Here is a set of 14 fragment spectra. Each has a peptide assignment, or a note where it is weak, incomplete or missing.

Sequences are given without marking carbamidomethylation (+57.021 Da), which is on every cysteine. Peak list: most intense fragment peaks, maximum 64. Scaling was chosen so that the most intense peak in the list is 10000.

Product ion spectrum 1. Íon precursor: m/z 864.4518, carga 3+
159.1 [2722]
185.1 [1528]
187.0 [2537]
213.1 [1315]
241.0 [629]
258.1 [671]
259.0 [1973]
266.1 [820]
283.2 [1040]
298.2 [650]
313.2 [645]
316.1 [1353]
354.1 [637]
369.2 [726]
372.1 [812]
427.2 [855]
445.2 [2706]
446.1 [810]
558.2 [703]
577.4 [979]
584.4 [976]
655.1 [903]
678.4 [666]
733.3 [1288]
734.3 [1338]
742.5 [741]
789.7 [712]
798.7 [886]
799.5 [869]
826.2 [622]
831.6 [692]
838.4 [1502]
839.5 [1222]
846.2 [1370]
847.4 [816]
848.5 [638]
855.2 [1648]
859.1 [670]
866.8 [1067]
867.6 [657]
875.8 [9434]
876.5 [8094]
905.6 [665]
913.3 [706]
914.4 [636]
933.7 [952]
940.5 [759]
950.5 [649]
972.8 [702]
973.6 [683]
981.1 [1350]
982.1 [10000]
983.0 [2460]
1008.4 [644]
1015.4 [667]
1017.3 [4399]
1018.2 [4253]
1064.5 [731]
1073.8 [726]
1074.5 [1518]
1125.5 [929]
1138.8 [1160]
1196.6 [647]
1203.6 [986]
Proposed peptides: unidentified

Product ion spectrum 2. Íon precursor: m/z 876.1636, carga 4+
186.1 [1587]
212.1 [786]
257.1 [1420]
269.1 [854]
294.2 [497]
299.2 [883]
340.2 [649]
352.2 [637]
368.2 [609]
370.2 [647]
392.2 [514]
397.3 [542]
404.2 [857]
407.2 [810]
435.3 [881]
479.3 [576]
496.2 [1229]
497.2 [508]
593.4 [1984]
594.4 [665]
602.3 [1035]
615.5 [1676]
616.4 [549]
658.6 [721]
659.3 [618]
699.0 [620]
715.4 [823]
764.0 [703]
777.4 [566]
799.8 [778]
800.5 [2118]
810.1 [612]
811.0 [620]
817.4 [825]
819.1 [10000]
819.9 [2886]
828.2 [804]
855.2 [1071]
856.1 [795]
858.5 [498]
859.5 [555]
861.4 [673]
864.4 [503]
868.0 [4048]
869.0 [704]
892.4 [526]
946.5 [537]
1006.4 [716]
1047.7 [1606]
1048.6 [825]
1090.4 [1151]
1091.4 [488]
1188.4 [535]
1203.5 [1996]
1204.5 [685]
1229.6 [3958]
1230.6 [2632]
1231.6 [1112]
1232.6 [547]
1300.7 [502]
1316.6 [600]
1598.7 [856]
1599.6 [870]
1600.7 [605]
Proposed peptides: no reliable match

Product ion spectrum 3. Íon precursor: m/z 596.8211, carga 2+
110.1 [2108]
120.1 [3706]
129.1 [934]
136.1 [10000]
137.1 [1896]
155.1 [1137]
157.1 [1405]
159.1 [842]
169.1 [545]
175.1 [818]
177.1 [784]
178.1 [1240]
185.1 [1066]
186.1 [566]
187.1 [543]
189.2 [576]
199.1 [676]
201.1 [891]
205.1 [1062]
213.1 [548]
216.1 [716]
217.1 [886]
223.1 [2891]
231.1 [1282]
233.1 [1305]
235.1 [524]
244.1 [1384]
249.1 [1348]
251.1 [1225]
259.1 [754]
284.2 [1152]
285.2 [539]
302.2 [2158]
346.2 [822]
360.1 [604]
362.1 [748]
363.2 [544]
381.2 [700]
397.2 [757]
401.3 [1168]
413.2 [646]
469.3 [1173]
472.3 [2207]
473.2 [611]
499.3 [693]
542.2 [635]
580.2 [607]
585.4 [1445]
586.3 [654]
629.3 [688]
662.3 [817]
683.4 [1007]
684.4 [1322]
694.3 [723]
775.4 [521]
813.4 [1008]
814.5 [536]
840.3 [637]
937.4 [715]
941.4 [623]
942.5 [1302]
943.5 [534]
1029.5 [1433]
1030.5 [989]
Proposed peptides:
1) YSEEVLAVFK(+8)	0.99
Modified residues: a heavy SILAC label on K10
Monoisotopic mass: 1191.6267 Da
Backbone bonds with an ion: 9 of 9
Annotated peaks: 120.1: Imm-F, 155.1: y1, 223.1: a2, 233.1: b2-H2O, 251.1: b2, 284.2: y2-H2O, 302.2: y2, 362.1: b3-H2O, 401.3: y3, 472.3: y4, 473.2: y4 isotope, 580.2: a5, 585.4: y5, 586.3: y5 isotope, 684.4: y6, 813.4: y7, 814.5: y7 isotope, 942.5: y8, 943.5: y8 isotope, 1029.5: y9, 1030.5: y9 isotope

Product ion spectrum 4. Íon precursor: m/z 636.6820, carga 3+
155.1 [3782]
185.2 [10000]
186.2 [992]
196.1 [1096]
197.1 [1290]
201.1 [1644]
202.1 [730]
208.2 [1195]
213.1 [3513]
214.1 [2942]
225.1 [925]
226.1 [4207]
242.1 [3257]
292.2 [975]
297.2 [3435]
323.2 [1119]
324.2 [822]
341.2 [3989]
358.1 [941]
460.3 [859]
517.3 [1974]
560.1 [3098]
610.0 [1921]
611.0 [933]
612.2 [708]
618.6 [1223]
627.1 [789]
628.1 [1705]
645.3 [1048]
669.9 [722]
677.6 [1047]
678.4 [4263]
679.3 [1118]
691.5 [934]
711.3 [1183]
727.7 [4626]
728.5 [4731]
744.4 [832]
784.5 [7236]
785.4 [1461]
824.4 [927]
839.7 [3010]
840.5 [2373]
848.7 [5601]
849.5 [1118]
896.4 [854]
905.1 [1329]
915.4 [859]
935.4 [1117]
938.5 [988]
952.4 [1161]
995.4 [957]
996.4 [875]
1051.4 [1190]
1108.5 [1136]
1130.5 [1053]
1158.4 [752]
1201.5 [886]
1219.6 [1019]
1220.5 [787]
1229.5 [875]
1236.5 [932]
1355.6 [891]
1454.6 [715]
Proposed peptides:
1) VLQIVTNR(+10)DDVQGYAAK(+8)	0.99
Modified residues: a heavy SILAC label on R8 and a heavy SILAC label on K17
Monoisotopic mass: 1907.0231 Da
Backbone bonds with an ion: 13 of 16
Annotated peaks: 155.1: y1, 185.2: a2, 208.2: y2-H2O, 213.1: b2, 226.1: y2, 297.2: y3, 323.2: b3-H2O or y6 2+, 341.2: b3, 460.3: y4, 517.3: y5, 628.1: y11 2+, 645.3: y6, 678.4: y12 2+, 727.7: y13 2+, 744.4: y7, 784.5: y14 2+, 848.7: y15 2+, 905.1: y16 2+, 1355.6: y12, 1454.6: y13

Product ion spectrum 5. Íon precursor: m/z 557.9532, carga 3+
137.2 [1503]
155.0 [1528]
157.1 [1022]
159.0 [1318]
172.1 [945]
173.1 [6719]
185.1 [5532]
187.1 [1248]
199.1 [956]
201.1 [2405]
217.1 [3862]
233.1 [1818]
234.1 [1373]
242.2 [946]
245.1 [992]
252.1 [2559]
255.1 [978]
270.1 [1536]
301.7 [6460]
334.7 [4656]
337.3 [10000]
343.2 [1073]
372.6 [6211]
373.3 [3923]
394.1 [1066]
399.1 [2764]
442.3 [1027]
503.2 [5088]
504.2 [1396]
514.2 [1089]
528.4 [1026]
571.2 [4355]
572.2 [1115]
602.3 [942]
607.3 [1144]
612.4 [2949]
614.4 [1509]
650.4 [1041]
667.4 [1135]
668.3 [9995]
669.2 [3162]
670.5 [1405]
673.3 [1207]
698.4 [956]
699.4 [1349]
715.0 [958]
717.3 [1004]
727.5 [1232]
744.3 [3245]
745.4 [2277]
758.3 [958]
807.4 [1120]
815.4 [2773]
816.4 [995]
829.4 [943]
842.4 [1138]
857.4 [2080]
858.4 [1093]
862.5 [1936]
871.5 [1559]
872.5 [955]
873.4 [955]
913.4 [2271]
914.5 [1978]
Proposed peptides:
1) HLDHVAALFPGDVDR(+10)	0.99
Modified residues: a heavy SILAC label on R15
Monoisotopic mass: 1670.8404 Da
Backbone bonds with an ion: 10 of 14
Annotated peaks: 185.1: y1, 233.1: b2-H2O, 252.1: b4 2+, 301.7: b5 2+, 334.7: y6 2+, 337.3: b6 2+, 372.6: b7 2+, 399.1: y3, 503.2: b4, 504.2: b4 isotope, 514.2: y4, 571.2: y5, 572.2: y5 isotope, 602.3: b5, 668.3: y6, 669.2: y6 isotope, 673.3: b6, 744.3: b7 or b14 2+, 815.4: y7, 816.4: y7 isotope, 857.4: b8, 858.4: b8 isotope

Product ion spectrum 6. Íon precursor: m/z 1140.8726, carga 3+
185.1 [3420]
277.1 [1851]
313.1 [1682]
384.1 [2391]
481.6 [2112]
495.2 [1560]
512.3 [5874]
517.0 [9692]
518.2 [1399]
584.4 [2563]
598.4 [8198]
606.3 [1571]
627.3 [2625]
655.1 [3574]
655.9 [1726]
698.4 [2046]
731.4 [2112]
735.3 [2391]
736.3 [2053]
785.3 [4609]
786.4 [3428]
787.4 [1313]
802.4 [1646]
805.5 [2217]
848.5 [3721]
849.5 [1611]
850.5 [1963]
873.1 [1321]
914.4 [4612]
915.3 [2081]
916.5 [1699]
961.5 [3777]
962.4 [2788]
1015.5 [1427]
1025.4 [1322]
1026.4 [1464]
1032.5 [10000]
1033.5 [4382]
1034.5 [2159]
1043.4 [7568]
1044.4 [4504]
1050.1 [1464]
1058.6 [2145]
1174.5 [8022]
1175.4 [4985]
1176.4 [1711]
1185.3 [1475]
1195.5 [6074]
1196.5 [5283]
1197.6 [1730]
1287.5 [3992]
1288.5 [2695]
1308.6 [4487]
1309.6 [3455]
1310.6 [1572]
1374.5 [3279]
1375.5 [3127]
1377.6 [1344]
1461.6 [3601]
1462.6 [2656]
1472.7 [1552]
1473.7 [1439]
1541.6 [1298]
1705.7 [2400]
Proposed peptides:
1) AFIHHELLAYLYSSADQSSLMEESADQAQR(+10)	0.99
Modified residues: a heavy SILAC label on R30
Monoisotopic mass: 3419.5968 Da
Backbone bonds with an ion: 20 of 29
Annotated peaks: 185.1: y1, 313.1: y2, 384.1: y3, 481.6: b8 2+, 495.2: y4-NH3, 512.3: y4, 517.0: b9 2+, 598.4: b10 2+, 606.3: b5, 627.3: y5, 655.1: b11 2+, 698.4: y6, 731.4: y13 2+, 735.3: b6, 785.3: y7, 848.5: b7, 849.5: b7 isotope, 914.4: y8, 915.3: y8 isotope, 961.5: b8, 962.4: b8 isotope, 1025.4: y9-H2O, 1026.4: y9-NH3, 1032.5: b9, 1033.5: b9 isotope, 1043.4: y9, 1044.4: y9 isotope, 1058.6: b19-H2O 2+, 1174.5: y10, 1175.4: y10 isotope, 1195.5: b10, 1196.5: b10 isotope, 1287.5: y11, 1288.5: y11 isotope, 1308.6: b11, 1309.6: b11 isotope, 1374.5: y12, 1375.5: y12 isotope, 1461.6: y13, 1462.6: y13 isotope

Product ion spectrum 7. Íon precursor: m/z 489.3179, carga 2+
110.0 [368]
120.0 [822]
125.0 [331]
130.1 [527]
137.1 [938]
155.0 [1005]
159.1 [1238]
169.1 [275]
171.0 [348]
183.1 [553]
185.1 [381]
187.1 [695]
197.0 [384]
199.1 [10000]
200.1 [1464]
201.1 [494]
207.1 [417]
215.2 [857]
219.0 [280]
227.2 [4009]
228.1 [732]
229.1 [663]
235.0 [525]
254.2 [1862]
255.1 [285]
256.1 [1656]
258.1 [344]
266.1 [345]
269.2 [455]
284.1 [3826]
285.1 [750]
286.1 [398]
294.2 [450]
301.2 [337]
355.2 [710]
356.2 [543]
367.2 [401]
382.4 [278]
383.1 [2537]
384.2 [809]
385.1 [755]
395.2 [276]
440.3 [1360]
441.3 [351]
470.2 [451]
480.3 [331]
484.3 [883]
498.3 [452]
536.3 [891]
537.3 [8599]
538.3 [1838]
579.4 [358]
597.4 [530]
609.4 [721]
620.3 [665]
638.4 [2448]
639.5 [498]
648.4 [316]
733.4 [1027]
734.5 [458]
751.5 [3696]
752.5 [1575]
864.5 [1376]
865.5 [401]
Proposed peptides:
1) LLLTPWVK(+8)	0.99
Modified residues: a heavy SILAC label on K8
Monoisotopic mass: 976.6201 Da
Backbone bonds with an ion: 7 of 7
Annotated peaks: 137.1: y1-H2O, 155.0: y1, 159.1: Imm-W, 199.1: a2, 227.2: b2, 254.2: y2, 269.2: y4 2+, 440.3: y3, 441.3: b4, 480.3: precursor-H2O 2+, 537.3: y4, 620.3: y5-H2O, 638.4: y5, 639.5: y5 isotope, 733.4: y6-H2O, 734.5: y6-H2O isotope, 751.5: y6, 752.5: y6 isotope, 864.5: y7, 865.5: y7 isotope

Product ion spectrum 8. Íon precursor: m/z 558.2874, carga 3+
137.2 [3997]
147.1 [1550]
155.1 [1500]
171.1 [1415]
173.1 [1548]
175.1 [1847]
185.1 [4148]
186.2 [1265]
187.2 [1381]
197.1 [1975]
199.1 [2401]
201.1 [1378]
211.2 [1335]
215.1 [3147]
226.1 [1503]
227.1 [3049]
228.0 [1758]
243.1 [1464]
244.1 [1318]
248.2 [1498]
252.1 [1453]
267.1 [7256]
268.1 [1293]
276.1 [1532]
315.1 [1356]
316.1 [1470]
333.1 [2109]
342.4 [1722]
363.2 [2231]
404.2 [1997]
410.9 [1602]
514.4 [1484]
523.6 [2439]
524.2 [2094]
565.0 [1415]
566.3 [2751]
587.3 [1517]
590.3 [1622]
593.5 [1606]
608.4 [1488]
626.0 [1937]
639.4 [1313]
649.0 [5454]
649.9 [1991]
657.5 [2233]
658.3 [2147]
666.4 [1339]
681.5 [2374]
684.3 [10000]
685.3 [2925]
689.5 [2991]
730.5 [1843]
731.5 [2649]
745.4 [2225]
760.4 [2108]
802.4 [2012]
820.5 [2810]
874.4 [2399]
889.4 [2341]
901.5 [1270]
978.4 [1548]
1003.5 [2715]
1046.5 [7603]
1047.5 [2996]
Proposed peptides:
1) FFQGM(ox)PEK(+8)PTTTVR(+10)	0.99
Modified residues: oxidation on M5, a heavy SILAC label on K8 and a heavy SILAC label on R14
Monoisotopic mass: 1671.8409 Da
Backbone bonds with an ion: 6 of 13
Annotated peaks: 185.1: y1, 267.1: a2, 410.9: y7 2+, 524.2: y9 2+, 587.3: y5, 626.0: y11 2+, 666.4: y6-H2O, 684.3: y6, 685.3: y6 isotope, 820.5: y7, 1046.5: y9, 1047.5: y9 isotope

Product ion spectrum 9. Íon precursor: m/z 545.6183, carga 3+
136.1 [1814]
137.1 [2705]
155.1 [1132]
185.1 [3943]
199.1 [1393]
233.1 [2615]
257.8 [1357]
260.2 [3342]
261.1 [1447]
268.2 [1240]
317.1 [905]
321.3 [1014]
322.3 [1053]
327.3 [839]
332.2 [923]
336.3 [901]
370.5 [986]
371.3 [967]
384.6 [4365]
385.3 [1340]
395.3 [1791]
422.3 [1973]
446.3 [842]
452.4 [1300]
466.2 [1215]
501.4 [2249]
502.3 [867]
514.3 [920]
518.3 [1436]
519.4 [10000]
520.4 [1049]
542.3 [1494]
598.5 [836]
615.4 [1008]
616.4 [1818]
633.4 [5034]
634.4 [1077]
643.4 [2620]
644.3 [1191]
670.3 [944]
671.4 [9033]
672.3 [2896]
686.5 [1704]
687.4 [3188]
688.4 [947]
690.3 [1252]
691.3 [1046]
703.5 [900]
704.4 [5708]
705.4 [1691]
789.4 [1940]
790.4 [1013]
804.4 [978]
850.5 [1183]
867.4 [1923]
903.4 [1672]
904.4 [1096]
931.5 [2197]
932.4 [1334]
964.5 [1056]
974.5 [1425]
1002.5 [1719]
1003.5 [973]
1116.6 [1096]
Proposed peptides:
1) GGNR(+10)FEPYANPTK(+8)R(+10)	0.99
Modified residues: a heavy SILAC label on R4, a heavy SILAC label on K13 and a heavy SILAC label on R14
Monoisotopic mass: 1633.8319 Da
Backbone bonds with an ion: 11 of 13
Annotated peaks: 136.1: Imm-Y, 185.1: y1, 260.2: y4 2+, 321.3: y2, 336.3: b6 2+, 384.6: b7 2+, 395.3: b4, 422.3: y3, 466.2: b8 2+, 514.3: a5, 519.4: y4, 520.4: y4 isotope, 542.3: b5, 615.4: y5-H2O, 616.4: y5-NH3, 633.4: y5, 634.4: y5 isotope, 643.4: a6, 671.4: b6, 672.3: b6 isotope, 687.4: y6-NH3, 688.4: y6-NH3 isotope, 704.4: y6, 705.4: y6 isotope, 789.4: y13 2+, 867.4: y7, 931.5: b8, 932.4: b8 isotope, 964.5: y8, 1002.5: b9, 1003.5: b9 isotope, 1116.6: b10

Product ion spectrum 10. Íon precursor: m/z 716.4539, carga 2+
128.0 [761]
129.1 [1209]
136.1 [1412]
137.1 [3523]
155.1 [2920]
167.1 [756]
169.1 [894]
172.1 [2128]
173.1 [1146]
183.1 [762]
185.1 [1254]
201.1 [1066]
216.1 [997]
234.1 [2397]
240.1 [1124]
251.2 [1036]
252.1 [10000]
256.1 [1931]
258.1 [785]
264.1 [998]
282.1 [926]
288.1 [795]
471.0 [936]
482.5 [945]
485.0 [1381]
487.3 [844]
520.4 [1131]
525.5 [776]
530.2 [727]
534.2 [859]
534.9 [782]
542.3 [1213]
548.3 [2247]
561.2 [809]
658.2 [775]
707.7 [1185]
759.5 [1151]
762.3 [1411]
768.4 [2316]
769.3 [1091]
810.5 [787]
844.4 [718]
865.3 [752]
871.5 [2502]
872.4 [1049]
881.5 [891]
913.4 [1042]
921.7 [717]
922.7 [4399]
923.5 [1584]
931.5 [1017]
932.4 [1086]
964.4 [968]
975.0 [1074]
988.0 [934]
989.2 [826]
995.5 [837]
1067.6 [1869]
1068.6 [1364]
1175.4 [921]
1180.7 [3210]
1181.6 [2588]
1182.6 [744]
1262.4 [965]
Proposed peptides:
1) K(+8)LNK(+8)EELPVIPK(+8)	0.99
Modified residues: a heavy SILAC label on K1, a heavy SILAC label on K4 and a heavy SILAC label on K12
Monoisotopic mass: 1430.8923 Da
Backbone bonds with an ion: 7 of 11
Annotated peaks: 137.1: y1-H2O, 155.1: y1, 234.1: y2-H2O, 252.1: y2, 485.0: b8 2+, 534.9: y9 2+, 561.2: y5, 707.7: precursor-H2O 2+, 871.5: b7, 872.4: b7 isotope, 932.4: y8, 1067.6: b9, 1180.7: b10, 1181.6: b10 isotope

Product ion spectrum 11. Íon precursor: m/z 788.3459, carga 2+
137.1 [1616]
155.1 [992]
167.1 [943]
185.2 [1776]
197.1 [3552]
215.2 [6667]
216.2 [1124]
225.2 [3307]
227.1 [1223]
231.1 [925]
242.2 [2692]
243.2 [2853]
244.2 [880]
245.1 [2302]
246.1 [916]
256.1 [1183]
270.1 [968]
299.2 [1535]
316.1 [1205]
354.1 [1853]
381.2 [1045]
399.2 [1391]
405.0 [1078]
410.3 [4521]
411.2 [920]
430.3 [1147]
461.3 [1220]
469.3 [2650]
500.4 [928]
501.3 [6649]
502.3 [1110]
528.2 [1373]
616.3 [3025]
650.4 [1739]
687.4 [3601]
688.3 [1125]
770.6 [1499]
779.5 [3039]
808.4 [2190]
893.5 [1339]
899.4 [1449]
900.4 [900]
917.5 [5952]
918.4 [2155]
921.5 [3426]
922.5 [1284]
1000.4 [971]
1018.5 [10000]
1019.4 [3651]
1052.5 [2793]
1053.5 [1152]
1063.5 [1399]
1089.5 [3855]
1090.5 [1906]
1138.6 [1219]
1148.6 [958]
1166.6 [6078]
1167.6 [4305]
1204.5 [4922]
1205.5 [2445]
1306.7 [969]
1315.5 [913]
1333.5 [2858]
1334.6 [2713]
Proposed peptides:
1) ELEDATETADAMNR(+10)	0.99
Modified residues: a heavy SILAC label on R14
Monoisotopic mass: 1574.6758 Da
Backbone bonds with an ion: 11 of 13
Annotated peaks: 167.1: y1-H2O, 185.2: y1, 215.2: a2, 225.2: b2-H2O, 243.2: b2, 299.2: y2, 354.1: b3-H2O, 430.3: y3, 469.3: b4-H2O, 501.3: y4, 502.3: y4 isotope, 616.3: y5, 687.4: y6, 688.3: y6 isotope, 779.5: precursor-H2O 2+, 899.4: y8-H2O, 917.5: y8, 918.4: y8 isotope, 1000.4: y9-H2O, 1018.5: y9, 1019.4: y9 isotope, 1089.5: y10, 1090.5: y10 isotope, 1204.5: y11, 1205.5: y11 isotope, 1315.5: y12-H2O, 1333.5: y12, 1334.6: y12 isotope

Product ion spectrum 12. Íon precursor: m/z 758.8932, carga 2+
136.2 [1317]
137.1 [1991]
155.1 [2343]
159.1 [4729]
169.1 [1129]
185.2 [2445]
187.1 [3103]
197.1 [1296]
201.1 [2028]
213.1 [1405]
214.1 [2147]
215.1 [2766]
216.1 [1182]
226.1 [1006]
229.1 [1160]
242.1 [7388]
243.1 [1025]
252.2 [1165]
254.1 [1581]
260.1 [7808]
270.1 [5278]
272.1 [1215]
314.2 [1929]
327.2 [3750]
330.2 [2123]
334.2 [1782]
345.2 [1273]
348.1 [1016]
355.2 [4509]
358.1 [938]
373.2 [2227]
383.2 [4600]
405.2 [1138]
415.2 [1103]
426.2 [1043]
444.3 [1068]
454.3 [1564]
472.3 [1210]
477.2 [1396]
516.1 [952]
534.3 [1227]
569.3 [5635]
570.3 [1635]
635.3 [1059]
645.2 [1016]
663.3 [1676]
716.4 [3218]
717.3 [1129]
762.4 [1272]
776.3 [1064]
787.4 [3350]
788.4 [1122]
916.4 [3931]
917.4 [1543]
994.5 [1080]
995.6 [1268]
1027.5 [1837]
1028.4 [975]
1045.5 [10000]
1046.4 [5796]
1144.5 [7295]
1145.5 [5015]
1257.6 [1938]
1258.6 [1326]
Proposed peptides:
1) TGTLVEEAFWIDK(+8)	0.99
Modified residues: a heavy SILAC label on K13
Monoisotopic mass: 1515.7701 Da
Backbone bonds with an ion: 10 of 12
Annotated peaks: 137.1: y1-H2O, 155.1: y1, 242.1: b3-H2O, 260.1: b3, 270.1: y2, 345.2: a4, 355.2: b4-H2O, 373.2: b4, 383.2: y3, 444.3: a5, 454.3: b5-H2O, 472.3: b5, 569.3: y4, 570.3: y4 isotope, 716.4: y5, 717.3: y5 isotope, 787.4: y6, 788.4: y6 isotope, 916.4: y7, 917.4: y7 isotope, 1027.5: y8-H2O, 1045.5: y8, 1046.4: y8 isotope, 1144.5: y9, 1145.5: y9 isotope, 1257.6: y10, 1258.6: y10 isotope

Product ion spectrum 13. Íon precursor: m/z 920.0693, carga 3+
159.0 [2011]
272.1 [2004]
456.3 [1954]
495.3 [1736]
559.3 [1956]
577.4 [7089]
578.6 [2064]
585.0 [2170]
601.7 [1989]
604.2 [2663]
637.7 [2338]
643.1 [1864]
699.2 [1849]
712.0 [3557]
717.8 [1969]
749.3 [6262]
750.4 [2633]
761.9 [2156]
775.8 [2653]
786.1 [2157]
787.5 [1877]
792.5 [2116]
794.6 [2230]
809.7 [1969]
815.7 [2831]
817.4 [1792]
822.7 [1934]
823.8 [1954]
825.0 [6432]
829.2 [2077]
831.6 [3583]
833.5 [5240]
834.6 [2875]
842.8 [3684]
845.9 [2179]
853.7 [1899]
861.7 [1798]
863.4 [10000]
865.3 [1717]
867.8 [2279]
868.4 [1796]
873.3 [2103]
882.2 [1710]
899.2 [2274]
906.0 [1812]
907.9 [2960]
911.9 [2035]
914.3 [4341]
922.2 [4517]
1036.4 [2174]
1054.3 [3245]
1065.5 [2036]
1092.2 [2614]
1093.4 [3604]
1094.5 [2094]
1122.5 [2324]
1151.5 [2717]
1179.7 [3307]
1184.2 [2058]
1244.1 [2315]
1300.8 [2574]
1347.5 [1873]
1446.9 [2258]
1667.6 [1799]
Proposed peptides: no reliable match

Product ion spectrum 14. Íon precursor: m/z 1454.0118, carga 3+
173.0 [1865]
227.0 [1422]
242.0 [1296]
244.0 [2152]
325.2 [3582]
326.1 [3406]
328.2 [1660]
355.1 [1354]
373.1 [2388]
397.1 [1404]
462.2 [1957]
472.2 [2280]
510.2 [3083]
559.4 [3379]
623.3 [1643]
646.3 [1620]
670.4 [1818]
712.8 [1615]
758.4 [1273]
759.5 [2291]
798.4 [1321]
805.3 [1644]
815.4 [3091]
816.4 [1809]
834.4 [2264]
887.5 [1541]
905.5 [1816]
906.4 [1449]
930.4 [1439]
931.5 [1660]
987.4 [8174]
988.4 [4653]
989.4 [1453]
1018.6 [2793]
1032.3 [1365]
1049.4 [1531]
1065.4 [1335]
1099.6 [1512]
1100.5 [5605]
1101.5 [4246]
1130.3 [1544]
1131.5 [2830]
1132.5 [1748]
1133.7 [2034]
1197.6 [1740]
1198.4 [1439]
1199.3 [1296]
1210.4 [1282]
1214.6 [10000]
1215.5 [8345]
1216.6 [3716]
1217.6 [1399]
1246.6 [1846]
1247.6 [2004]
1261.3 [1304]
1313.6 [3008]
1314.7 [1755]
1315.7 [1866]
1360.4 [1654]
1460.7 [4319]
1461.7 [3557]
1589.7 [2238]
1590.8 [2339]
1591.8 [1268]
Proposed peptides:
1) TASIK(+8)PEVALLDTQDMENMSDDDGWEFVNLGDQQSFGIK(+8)	0.99
Modified residues: a heavy SILAC label on K5 and a heavy SILAC label on K39
Monoisotopic mass: 4359.0170 Da
Backbone bonds with an ion: 18 of 38
Annotated peaks: 173.0: b2, 242.0: b3-H2O, 325.2: y3, 355.1: b4-H2O, 373.1: b4, 472.2: y4, 510.2: b10 2+, 559.4: y5, 798.4: y7-NH3, 815.4: y7, 834.4: b8, 887.5: b9-H2O, 905.5: b9, 930.4: y8, 987.4: y9, 988.4: y9 isotope, 1018.6: b10, 1100.5: y10, 1101.5: y10 isotope, 1131.5: b11, 1132.5: b11 isotope, 1214.6: y11, 1215.5: y11 isotope, 1246.6: b12, 1313.6: y12, 1314.7: y12 isotope, 1460.7: y13, 1461.7: y13 isotope, 1589.7: y14

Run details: Biological source: Homo sapiens. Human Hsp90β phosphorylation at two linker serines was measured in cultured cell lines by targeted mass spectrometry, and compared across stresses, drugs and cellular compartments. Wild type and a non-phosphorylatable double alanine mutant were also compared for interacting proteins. MS used: Orbitrap Fusion. Expect fragment mass errors of up to 0.5 m/z.